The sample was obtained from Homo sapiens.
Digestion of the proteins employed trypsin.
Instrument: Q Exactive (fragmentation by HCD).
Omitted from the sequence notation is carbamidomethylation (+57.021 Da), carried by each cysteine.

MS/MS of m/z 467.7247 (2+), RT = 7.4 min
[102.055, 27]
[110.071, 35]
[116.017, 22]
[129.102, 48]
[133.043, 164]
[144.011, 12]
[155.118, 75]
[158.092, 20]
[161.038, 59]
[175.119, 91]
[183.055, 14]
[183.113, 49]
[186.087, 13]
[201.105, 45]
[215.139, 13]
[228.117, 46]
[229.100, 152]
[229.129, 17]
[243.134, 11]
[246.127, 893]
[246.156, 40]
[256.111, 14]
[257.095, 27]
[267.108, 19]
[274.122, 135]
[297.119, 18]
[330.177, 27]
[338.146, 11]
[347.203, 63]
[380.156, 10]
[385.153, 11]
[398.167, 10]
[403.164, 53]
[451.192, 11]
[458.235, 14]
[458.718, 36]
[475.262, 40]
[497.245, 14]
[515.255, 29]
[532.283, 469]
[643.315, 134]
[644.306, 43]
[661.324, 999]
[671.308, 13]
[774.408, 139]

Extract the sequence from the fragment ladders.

Precursor (2+) at m/z 467.7247: neutral mass 933.435 Da.

Start at 19.018 (water plus a proton) and follow the y series from the C-terminus:
y1 175.119: +156.101 = R
y2 246.156: +71.037 = A
y3 347.203: +101.047 = T
y4 475.262: +128.059 = Q
y5 532.283: +57.021 = G
y6 661.324: +129.041 = E
y7 774.408: +113.084 = L/I
Last y ion to whole peptide (MH+): 160.03 = C(+57.02)

b ladder, read from the N-terminal end, beginning with a proton (1.007):
b2 274.122: +273.115 = a gap, perhaps C(+57.02) + L/I, or S + W
b3 403.164: +129.042 = E

The peptide in the match is CLEGQTAR, at 933.434 Da by calculation. The ladders do not distinguish L from I.

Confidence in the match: 99%
Assigned peaks:
661.324	y(6)
246.127	a(2)
532.283	y(5)
133.043	a(1)
774.408	y(7)
274.122	b(2)
643.315	y(6)-H2O
175.119	y(1)
347.203	y(3)
403.164	b(3)
246.156	y(2)
475.262	y(4)
458.718	parent-H2O^2+
515.255	y(5)-NH3
102.055	imm E
330.177	y(3)-NH3
158.092	y(1)-NH3
229.129	y(2)-NH3
256.111	b(2)-H2O
458.235	y(4)-NH3
215.139	int(LE-CO)
186.087	int(GQ)
243.134	int(LE)
385.153	b(3)-H2O